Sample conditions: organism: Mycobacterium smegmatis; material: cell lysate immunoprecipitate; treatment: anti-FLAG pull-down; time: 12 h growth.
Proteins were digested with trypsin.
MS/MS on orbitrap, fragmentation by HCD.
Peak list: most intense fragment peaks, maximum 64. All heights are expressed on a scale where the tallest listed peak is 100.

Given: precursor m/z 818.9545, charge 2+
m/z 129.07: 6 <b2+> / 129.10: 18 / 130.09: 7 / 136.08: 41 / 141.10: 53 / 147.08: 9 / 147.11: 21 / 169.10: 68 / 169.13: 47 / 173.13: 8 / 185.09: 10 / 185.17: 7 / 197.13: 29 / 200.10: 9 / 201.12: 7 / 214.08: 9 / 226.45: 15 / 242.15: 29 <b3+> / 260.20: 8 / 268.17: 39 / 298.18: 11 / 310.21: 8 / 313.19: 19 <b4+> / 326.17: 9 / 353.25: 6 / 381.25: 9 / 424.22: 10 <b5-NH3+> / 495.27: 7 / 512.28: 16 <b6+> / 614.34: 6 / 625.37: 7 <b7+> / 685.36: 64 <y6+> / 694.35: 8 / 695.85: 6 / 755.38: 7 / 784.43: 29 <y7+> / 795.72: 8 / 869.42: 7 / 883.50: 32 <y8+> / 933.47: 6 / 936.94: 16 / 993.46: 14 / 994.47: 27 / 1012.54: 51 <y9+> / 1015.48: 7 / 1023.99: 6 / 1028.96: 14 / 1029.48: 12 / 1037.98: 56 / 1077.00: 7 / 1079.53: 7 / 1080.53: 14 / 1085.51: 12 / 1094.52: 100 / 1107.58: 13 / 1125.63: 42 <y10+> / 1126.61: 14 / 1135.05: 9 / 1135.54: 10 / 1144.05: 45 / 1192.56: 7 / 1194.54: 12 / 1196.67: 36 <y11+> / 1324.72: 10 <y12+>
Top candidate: AGLAQALEVVPVNEAR (0.99)
Monoisotopic mass: 1635.8944 Da | Intensity explained: 28% | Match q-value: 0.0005